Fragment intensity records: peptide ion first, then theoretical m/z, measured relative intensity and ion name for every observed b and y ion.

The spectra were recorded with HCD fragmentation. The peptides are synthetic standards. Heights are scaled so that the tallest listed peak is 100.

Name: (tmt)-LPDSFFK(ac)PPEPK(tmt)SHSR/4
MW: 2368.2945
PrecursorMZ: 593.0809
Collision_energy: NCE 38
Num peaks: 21
175.119 4 y1
343.254 14 b1
389.554 2 y8^3+
421.905 14 y9^3+
470.780 18 y6^2+
535.301 6 y7^2+
553.808 2 b7^2+
555.334 11 b3
583.828 44 y8^2+
602.334 1 b8^2+
632.354 100 y9^2+
642.366 13 b4
703.391 2 b14^3+
717.407 9 y10^2+
789.434 14 b5
790.941 2 y11^2+
936.503 7 b6
940.553 4 y6
1106.608 4 b7
1166.648 3 y8
1263.701 1 y9

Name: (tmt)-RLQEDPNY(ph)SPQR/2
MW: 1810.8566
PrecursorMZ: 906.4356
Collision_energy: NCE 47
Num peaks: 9
175.119 100 y1
386.271 43 b1
400.230 35 y3
487.262 15 y4
499.355 16 b2
627.414 10 b3
756.457 27 b4
871.484 94 b5
941.388 58 y7

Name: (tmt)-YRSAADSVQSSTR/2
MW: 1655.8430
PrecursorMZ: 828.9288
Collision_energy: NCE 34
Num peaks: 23
175.119 22 y1
276.167 4 y2
363.199 2 y3
393.234 5 b1
447.238 6 b6^2+
450.231 4 y4
549.335 8 b2
604.317 5 b9^2+
632.816 3 y12^2+
647.833 3 b10^2+
677.358 3 y6
691.349 3 b11^2+
707.404 3 b4
741.873 9 b12^2+
764.390 100 y7
778.441 5 b5
879.417 4 y8
893.468 84 b6
980.500 3 b7
1021.491 4 y10
1108.523 9 y11
1207.627 4 b9
1482.739 3 b12

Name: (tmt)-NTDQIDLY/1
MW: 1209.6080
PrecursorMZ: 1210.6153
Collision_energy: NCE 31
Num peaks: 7
344.213 13 b1
445.261 10 b2
560.288 73 b3
688.346 57 b4
801.430 26 b5
916.457 100 b6
1029.541 24 b7

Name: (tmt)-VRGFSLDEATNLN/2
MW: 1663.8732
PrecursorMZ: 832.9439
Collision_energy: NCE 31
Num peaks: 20
133.061 5 y1
246.145 8 y2
329.239 2 b1
360.188 2 y3
445.276 2 b6^2+
461.235 1 y4
485.340 2 b2
502.790 44 b7^2+
567.311 15 b8^2+
602.830 16 b9^2+
653.354 29 b10^2+
689.430 1 b4
710.375 100 b11^2+
766.917 37 b12^2+
889.546 2 b6
1004.573 9 b7
1133.615 4 b8
1204.652 4 b9
1305.700 2 b10
1419.743 3 b11

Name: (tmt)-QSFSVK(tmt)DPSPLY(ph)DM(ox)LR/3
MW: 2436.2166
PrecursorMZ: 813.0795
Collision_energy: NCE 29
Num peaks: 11
175.119 3 y1
288.203 1 y2
358.229 3 b1
435.238 3 y3
568.347 5 b6^2+
625.861 100 b7^2+
717.903 5 b9^2+
778.430 2 b5
1002.000 3 b13^2+
1003.432 1 y7
1187.517 9 y9

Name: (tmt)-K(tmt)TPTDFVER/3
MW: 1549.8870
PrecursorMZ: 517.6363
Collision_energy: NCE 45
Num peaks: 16
175.119 67 y1
294.218 10 b1^2+
304.162 6 y2
344.742 11 b2^2+
403.230 4 y3
443.792 6 b4^2+
501.305 100 b5^2+
550.298 46 y4
574.839 6 b6^2+
587.428 4 b1
665.325 6 y5
688.895 2 b8^2+
766.373 4 y6
863.426 12 y7
964.473 4 y8
1001.603 4 b5

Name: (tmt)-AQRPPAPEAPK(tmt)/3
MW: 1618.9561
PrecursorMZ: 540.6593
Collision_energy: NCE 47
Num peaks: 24
237.168 7 y2^2+
293.187 8 b3^2+
301.207 31 b1
341.714 4 b4^2+
376.276 32 y1
385.734 5 y5^2+
390.240 6 b5^2+
425.758 5 b6^2+
429.266 29 b2
473.328 100 y2
518.305 11 y8^2+
538.806 29 b8^2+
544.366 36 y3
574.325 3 b9^2+
585.367 11 b3
622.851 2 b10^2+
673.408 8 y4
770.461 24 y5
841.498 4 y6
850.510 3 b6
938.551 4 y7
1035.604 6 y8
1076.605 13 b8
1147.642 2 b9

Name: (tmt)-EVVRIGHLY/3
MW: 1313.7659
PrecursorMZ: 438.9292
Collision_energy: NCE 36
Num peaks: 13
182.081 21 y1
295.165 6 y2
357.229 28 b4^2+
359.213 13 b1
413.771 3 b5^2+
442.282 66 b6^2+
458.281 17 b2
510.811 100 b7^2+
557.350 12 b3
567.353 2 b8^2+
713.451 2 b4
883.556 21 b6
1020.615 2 b7

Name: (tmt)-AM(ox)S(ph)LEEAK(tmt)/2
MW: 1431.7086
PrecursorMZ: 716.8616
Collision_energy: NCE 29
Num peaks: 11
301.207 56 b1
376.276 71 y1
447.313 100 y2
448.243 31 b2
576.355 65 y3
705.398 63 y4
818.482 95 y5
857.368 21 b5
985.480 13 y6
986.410 22 b6
1057.447 12 b7